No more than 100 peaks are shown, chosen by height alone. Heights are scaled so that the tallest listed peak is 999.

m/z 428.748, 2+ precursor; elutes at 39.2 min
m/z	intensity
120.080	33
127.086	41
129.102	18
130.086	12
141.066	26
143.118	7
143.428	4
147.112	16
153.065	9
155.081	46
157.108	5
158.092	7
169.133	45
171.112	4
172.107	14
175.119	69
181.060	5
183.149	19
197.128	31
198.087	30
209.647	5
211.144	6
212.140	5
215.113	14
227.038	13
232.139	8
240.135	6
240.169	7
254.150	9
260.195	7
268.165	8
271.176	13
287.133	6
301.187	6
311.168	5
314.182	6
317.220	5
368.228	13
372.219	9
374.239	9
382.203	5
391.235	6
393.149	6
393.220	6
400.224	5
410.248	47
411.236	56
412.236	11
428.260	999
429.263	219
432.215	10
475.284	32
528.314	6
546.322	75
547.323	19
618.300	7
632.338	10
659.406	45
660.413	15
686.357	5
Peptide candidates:
#1 (+43.01)-GPLATGGIK (0.80)
Precursor neutral mass: 855.481 Da
Matched peaks:
147.112,y1
260.195,y2
317.220,y3
374.239,y4
475.284,y5
546.322,y6
659.406,y7
198.087,b2
311.168,b3
382.203,b4
129.102,y1-H2O
130.086,y1-NH3
528.314,y6-H2O
287.133,int(ATGG)
547.323,y6 isotope
660.413,y7 isotope

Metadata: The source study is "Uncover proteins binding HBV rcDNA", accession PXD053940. Sample source (organism): Homo sapiens. Experimental condition: strain: HepG2-NTCP-K7; material: cell extract; time: 5 min; extract: streptavidin bead pull-down, urea elution. Proteolytic enzyme: trypsin. Fragmentation by HCD; spectra measured on Orbitrap Exploris 480.